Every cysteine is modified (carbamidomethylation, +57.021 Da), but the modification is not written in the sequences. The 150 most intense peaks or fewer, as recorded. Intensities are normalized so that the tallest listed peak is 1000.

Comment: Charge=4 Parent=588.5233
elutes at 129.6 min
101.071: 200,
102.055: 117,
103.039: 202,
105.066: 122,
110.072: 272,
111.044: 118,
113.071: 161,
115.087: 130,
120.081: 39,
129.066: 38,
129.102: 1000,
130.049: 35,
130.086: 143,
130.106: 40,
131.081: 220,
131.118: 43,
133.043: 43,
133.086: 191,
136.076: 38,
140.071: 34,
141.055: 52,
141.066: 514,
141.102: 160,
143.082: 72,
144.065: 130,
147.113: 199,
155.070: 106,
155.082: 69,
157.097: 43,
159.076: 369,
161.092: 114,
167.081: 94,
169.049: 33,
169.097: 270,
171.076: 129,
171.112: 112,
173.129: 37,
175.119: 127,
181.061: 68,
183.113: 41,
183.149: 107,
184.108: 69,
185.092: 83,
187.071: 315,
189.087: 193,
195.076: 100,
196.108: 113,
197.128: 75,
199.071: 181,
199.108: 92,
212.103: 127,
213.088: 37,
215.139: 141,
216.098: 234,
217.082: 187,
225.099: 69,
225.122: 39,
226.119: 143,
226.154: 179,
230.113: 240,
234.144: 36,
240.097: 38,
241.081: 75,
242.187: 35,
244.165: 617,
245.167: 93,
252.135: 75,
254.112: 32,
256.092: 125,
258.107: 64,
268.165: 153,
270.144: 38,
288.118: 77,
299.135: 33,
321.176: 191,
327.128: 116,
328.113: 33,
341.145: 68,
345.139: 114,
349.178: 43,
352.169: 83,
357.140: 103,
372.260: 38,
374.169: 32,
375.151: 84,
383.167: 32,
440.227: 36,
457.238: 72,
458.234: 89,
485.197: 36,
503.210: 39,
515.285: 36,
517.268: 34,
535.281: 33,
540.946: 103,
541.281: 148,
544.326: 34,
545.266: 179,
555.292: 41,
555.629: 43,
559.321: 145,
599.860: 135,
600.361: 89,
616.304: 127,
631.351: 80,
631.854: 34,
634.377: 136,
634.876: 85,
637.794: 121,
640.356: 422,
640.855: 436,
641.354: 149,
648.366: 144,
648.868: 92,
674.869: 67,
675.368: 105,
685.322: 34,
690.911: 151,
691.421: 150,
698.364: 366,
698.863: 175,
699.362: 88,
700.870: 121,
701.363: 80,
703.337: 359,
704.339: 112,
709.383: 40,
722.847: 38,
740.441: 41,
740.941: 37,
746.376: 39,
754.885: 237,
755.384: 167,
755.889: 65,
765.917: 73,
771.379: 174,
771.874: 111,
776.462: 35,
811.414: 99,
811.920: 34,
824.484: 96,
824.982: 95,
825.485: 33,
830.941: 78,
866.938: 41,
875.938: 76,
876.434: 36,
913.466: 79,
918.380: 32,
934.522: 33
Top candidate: ADTSQEICS(+79.97)PRLPISASHSSK (0.99)
Modifications: phosphorylation on S9 | Error: +0.7 ppm | Intensity explained: 38% | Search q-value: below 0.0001 | Protein's organism: Homo sapiens | Measured neutral mass: 2350.064 Da
Marked peaks: 129.10 -> y1-H2O+; 640.86 -> y12++ 13C; 640.36 -> y12++; 159.08 -> a2+; 703.34 -> y7+; 187.07 -> b2+; 110.07 -> imm H; 754.89 -> y14-H3PO4++; 101.07 -> imm Q; 147.11 -> y1+; 321.18 -> y3+; 545.27 -> y5+; 755.38 -> y14-H3PO4++ 13C; 641.35 -> y12++ 13C2; 130.09 -> y1-NH3+; 616.30 -> y6+; 102.06 -> imm E; 327.13 -> internal-SQE-H2O; 161.09 -> y3++; 345.14 -> internal-SQE; 704.34 -> y7+ 13C; 675.37 -> y13-H3PO4++ 13C; 357.14 -> b4-H2O+; 458.23 -> y4+; 375.15 -> b4+; 352.17 -> y7++; 631.35 -> y12-H2O++; 913.47 -> y9+; 288.12 -> b3+; 875.94 -> y16-H3PO4++; 457.24 -> y9++; 674.87 -> y13-H3PO4++; 755.89 -> y14-H3PO4++ 13C2; 133.04 -> imm C(cam); 130.11 -> y1-H2O+ 13C; 503.21 -> b5+; 485.20 -> b5-H2O+; 876.43 -> y16-H3PO4++ 13C; 440.23 -> y4-H2O+; 234.14 -> y2+; 631.85 -> y12-H2O++ 13C; 685.32 -> y7-H2O+; 383.17 -> internal-SASH

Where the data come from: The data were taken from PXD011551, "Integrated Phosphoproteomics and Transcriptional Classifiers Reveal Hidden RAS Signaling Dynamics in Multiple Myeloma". The sample under study is from Homo sapiens. Recorded for this sample: health: multiple myeloma; strain: AMO-1; extract: phosphopeptide enrichment (Fe3+-IMAC). Protease for the digest: trypsin. Fragmentation by HCD; spectra measured on Q Exactive Plus.